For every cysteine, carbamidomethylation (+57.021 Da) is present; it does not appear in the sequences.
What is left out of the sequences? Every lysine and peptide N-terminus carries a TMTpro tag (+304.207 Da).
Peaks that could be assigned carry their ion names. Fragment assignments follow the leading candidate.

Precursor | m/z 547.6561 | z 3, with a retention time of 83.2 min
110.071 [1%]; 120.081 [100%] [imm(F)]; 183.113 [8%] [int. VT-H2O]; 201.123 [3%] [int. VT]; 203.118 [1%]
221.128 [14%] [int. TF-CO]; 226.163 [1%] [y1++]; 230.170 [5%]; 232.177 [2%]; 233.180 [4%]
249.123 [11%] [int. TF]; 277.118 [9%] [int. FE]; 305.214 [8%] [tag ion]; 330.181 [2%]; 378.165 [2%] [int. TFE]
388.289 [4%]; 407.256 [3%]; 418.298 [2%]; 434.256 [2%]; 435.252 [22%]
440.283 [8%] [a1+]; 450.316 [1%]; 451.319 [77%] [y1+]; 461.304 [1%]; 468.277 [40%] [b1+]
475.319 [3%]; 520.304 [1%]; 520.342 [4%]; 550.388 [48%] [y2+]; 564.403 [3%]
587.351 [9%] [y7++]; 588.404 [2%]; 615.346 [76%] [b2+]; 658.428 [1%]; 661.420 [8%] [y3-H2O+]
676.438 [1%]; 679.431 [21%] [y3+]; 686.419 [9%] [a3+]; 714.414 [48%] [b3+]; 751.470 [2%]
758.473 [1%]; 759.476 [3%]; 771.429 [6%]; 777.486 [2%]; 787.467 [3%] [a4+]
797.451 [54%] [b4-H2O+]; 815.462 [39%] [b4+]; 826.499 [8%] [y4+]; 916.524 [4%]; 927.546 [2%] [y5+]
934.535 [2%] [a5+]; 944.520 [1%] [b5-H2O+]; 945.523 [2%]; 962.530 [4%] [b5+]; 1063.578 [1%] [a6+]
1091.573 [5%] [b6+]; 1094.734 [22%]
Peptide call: YFVTFEVK
P(correct): 99%
Alternative assignments: none
Elemental formula: C68[13C]14H123N11[15N]4O19 | Calculated monoisotopic mass: 1639.9471 Da | Precursor error: -0.4 ppm | Backbone bonds with an ion: 7 of 7 | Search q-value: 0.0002 | Organism: Rattus norvegicus | Neutral mass: 1639.946 Da | Order taken from the database: none

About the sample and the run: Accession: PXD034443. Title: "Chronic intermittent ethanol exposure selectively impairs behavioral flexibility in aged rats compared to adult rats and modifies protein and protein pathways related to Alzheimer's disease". The material is from Rattus norvegicus. Experimental condition: material: hippocampus; time: aged (70 weeks old at start); tmt mix: ethanol gavage and water gavage rats; fraction: 16. The protein sample was treated with trypsin for digestion. The instrument in this experiment was Q Exactive HF.